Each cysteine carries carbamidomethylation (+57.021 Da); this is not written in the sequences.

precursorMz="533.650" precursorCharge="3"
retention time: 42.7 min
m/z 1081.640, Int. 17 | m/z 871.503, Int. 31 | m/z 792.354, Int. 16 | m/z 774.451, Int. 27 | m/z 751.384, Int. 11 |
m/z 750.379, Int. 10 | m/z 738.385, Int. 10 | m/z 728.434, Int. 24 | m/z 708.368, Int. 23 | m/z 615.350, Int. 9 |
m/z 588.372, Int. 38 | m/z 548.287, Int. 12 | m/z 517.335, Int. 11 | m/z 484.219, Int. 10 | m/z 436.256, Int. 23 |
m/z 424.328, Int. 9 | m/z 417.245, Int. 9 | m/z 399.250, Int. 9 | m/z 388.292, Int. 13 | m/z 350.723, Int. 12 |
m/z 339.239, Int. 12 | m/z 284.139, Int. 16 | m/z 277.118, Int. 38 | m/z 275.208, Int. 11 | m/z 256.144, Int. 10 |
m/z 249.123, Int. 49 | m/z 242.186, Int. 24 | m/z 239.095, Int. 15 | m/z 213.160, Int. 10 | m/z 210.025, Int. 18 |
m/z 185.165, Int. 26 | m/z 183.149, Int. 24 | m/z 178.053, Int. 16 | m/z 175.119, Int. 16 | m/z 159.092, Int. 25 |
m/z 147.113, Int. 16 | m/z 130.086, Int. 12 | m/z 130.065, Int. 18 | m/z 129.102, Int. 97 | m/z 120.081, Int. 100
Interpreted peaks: 147.113: y1, 275.208: y2, 388.292: y3, 517.335: y4, 588.372: y5, 774.451: y6, 871.503: y7, 436.256: y7++, 1081.640: y9, 277.118: b2, 615.350: b5, 728.434: b6, 129.102: y1-H2O, 130.086: y1-NH3, 249.123: a2, 242.186: internal-LK, 256.144: internal-PW-CO, 284.139: internal-PW, 339.239: internal-LKP, 484.219: internal-PWAE, 120.081: imm. F, 159.092: imm. W
Match: FELKPIPWAELKK [confident]
Formula: C79H123N17O18 | Calculated monoisotopic mass: 1597.9232 Da | Share of listed intensity explained: 70% | Neutral mass: 1597.928 Da | Order not fixed by the main ion series: F1-E2, L3-K4
Probable co-eluting peptide: ERPPLDVDEMLER, charge 3, m/z 533.60; its peaks: 175.119: y1, 417.245: y3, 548.287: y4, 708.368: b6, 792.354: y6

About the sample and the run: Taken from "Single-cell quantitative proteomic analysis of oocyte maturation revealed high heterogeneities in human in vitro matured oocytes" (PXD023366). Sample origin: Homo sapiens. Sample details: material: oocyte (single cell); time: germinal vesicle stage; treatment: none (immature). Enzyme used for proteolysis: trypsin. Recorded with HCD fragmentation (instrument: Q Exactive HF).